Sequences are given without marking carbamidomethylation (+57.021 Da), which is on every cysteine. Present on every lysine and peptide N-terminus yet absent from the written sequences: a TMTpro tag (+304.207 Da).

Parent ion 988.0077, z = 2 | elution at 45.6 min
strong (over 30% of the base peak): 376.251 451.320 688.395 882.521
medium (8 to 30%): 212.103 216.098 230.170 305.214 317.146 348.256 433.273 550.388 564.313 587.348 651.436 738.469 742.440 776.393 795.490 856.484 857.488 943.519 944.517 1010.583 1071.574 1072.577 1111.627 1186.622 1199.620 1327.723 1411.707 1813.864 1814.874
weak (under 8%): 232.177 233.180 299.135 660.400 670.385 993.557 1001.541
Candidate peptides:
1. QMPDGPTSDSGFK [almost certain, 99%]
Elemental formula: C73[13C]14H137N17[15N]4O28S; Calculated monoisotopic mass: 1974.0014 Da; Share of listed intensity explained: 28%; Backbone bonds with an ion: 5 of 12; Measured neutral mass: 1974.001 Da; Peptide ends: one end was not made by the enzyme; Order not shown by the fragments: P3-D4, G5-D9, S10-F12
Identified fragments: 451.320 y1, 433.273 b1, 1199.620 y9, 564.313 b2, 1411.707 y11, 305.214 whole tag, 776.393 b4, 742.440 y4

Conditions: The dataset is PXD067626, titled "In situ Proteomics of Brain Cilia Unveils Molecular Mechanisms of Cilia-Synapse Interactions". The sample was obtained from Mus musculus. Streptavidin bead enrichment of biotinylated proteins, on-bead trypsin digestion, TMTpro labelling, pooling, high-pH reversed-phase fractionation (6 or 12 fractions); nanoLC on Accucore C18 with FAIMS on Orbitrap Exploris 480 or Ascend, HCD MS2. Sample details: extract: streptavidin-enriched biotinylated proteins; fraction: fraction 5. Peptides were produced with trypsin as the protease. Fragment ions were generated by HCD.